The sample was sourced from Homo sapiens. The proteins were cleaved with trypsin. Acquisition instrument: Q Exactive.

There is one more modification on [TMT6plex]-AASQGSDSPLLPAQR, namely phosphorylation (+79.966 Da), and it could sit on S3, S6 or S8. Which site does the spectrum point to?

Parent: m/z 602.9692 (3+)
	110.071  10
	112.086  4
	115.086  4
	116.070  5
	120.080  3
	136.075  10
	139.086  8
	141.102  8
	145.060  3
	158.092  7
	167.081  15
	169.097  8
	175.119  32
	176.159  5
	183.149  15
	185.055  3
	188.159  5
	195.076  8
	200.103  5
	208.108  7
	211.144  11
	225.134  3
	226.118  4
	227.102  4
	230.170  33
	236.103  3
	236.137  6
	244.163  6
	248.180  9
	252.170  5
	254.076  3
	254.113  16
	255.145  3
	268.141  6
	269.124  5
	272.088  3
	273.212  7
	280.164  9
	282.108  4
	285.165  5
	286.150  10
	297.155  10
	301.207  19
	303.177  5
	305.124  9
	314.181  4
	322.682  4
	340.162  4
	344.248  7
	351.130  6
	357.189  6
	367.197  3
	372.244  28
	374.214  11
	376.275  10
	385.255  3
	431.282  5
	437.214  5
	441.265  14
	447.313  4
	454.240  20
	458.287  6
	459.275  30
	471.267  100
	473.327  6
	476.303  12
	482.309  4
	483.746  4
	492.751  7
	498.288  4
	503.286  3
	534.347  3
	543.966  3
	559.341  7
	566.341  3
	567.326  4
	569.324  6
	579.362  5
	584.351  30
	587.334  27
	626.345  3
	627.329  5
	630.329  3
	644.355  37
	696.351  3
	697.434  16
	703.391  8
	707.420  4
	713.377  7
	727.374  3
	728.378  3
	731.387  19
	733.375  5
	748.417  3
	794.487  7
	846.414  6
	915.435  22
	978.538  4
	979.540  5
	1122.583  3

The ions b(6) at 731.387 and b(7) at 846.414 fit S8 and not S6. Fits S8, not S3: b(3) at 459.275, b(4) at 587.334 and b(5) at 644.355. The answer is S8, corresponding to [TMT6plex]-AASQGSDS[Phospho]PLLPAQR.

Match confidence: secure
Peak annotations:
| m/z | ion |
|---|---|
| 112.09 | R-NH3 immonium |
| 141.10 | int. PA-CO |
| 145.06 | int. GS |
| 158.09 | y(1)-NH3 |
| 169.10 | int. PA |
| 175.12 | y(1) |
| 183.15 | int. PL-CO |
| 200.10 | int. AQ |
| 211.14 | int. PL |
| 230.17 | cleaved tag |
| 236.14 | y(4)^2 |
| 273.21 | a(1) |
| 285.17 | y(2)-H2O |
| 286.15 | y(2)-NH3 |
| 297.16 | int. PAQ |
| 301.21 | b(1) |
| 303.18 | y(2) |
| 344.25 | a(2) |
| 357.19 | y(3)-NH3 |
| 372.24 | b(2) |
| 374.21 | y(3) |
| 431.28 | a(3) |
| 441.27 | b(3)-H2O |
| 454.24 | y(4)-NH3 |
| 459.28 | b(3) |
| 471.27 | y(4) |
| 559.34 | a(4) |
| 567.33 | y(5)-NH3 |
| 569.32 | b(4)-H2O |
| 584.35 | y(5) |
| 587.33 | b(4) |
| 626.35 | b(5)-H2O |
| 627.33 | b(5)-NH3 |
| 644.36 | b(5) |
| 697.43 | y(6) |
| 703.39 | a(6) |
| 713.38 | b(6)-H2O |
| 731.39 | b(6) |
| 794.49 | y(7) |
| 846.41 | b(7) |
| 915.44 | b(8)-H3PO4 |
| 978.54 | y(9)-H3PO4 |
| 979.54 | y(9)-H3PO4 iso1 |
| 1122.58 | y(11)-H3PO4 |